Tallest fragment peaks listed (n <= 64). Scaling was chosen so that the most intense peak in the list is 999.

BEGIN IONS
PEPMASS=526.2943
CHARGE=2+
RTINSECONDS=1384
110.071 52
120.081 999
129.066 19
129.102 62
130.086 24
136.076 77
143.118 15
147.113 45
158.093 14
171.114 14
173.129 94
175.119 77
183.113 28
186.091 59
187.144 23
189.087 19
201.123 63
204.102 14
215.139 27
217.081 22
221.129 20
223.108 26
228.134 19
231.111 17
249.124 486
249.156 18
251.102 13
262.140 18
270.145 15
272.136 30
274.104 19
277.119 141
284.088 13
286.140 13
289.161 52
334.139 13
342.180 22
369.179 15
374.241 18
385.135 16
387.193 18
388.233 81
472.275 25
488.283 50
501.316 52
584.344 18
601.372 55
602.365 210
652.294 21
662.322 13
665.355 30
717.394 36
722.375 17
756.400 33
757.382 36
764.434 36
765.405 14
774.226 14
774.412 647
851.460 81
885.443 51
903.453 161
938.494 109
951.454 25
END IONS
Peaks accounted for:
y(1) 147.113
y(3) 374.241
y(4) 488.283
y(5) 601.372
y(6) 764.434
y(7) 851.460
y(8) 938.494
b(2) 201.123
y(1)-H2O 129.102
y(1)-NH3 130.086
y(5)-NH3 584.344
b(2)-H2O 183.113
b(3)-H2O 270.145
a(2) 173.129
imm Y 136.076
Candidate: ISSYINNIK
Confidence: almost certain, 99%
Mods: none; Molecular formula: C47H78N12O15; Theoretical neutral mass: 1050.5710 Da; Intensity explained: 17%; Backbone bonds with an ion: 7 of 8; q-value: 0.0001
Looks chimeric with: FEGDTLVNR (2+), giving y(1) 175.119, b(2) 277.119, y(2) 289.161, b(3) 334.139, y(3) 388.233, y(4) 501.316, y(5) 602.365, y(6) 717.394, y(7) 774.412, y(8) 903.453

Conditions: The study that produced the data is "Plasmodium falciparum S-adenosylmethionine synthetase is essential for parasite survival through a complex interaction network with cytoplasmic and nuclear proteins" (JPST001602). The digestion used trypsin. Fragmentation method: HCD.